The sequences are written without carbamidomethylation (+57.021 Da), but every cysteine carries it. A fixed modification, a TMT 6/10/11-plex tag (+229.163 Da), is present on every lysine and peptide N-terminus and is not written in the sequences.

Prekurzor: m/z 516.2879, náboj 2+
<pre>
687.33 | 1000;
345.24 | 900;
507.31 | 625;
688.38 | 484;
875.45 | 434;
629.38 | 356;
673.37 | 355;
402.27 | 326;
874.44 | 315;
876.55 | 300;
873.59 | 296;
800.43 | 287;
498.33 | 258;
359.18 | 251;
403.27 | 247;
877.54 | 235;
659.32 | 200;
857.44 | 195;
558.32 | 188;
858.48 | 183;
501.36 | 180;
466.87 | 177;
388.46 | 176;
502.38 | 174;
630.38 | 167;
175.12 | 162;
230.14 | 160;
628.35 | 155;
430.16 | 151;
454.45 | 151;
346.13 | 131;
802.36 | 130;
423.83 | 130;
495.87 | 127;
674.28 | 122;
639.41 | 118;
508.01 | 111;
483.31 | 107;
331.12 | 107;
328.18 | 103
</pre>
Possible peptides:
  EAAGELGR, 99%
PTMs: only the fixed ones | Formula: C40[13C]4H75N12[15N]O15 | Share of listed intensity explained: 56% | Cleavages seen: 7 of 7 | Protein match: Scavenger receptor class F member 2 (SCARF2, Q96GP6) | Location: 858-865 | Organism: Homo sapiens | Measured neutral mass: 1030.561 Da | Residues the ladder does not order: none
Labelled peaks: 175.12 = y1 | 328.18 = y3-NH3 or y7-H2O^2 | 331.12 = a1 | 345.24 = y3 | 359.18 = b1 | 402.27 = a2 | 430.16 = b2 | 483.31 = b3-H2O | 501.36 = b3 | 507.31 = precursor-H2O^2 | 558.32 = b4 | 659.32 = a5 | 673.37 = y7 | 674.28 = y7 isotope | 687.33 = b5 | 688.38 = b5 isotope | 800.43 = b6 | 857.44 = b7

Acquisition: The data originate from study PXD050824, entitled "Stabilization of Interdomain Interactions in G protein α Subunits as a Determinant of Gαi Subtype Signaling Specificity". The sample analysed here came from Homo sapiens. Enzyme: trypsin. Setup: Orbitrap Fusion, CID. MS2 resolution: low (0.5 m/z tolerance).